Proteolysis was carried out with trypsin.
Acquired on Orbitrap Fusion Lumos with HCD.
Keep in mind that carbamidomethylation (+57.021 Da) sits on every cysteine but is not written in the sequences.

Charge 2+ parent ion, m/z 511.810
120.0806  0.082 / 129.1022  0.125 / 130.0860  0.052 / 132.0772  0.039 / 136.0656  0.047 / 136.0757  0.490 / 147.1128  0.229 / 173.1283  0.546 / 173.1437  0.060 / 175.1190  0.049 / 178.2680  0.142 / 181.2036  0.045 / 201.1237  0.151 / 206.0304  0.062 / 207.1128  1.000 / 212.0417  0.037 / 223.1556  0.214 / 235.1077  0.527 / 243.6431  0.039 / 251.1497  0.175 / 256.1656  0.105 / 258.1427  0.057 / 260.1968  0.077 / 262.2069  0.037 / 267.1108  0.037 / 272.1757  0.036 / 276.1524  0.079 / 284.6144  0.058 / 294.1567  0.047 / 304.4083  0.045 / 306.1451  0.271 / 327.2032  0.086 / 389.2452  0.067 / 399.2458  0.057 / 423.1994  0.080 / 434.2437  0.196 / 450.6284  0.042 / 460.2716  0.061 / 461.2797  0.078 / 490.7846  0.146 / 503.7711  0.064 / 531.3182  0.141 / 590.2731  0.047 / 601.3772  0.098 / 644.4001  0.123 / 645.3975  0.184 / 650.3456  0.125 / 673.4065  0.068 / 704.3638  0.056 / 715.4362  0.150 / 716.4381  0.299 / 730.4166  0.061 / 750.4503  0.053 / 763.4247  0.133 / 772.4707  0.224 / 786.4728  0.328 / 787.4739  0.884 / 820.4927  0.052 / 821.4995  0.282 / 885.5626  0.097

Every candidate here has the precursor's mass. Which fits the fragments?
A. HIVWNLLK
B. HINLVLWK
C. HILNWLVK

A (HIVWNLLK). Count the b and y ions that match: 8 for A, 4 for B and 4 for C.

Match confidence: firm
Peak assignments:
129.1022 → y(1)-H2O
130.0860 → y(1)-NH3
147.1128 → y(1)
223.1556 → a(2)
251.1497 → b(2)
260.1968 → y(2)
650.3456 → b(5)
673.4065 → y(5)
763.4247 → b(6)
772.4707 → y(6)
885.5626 → y(7)
Likely co-fragmented peptide: AYAALAALEK (2+, m/z 510.79): b(2) 235.1077, b(3) 306.1451, y(6) 644.4001, y(7) 715.4362, y(8) 786.4728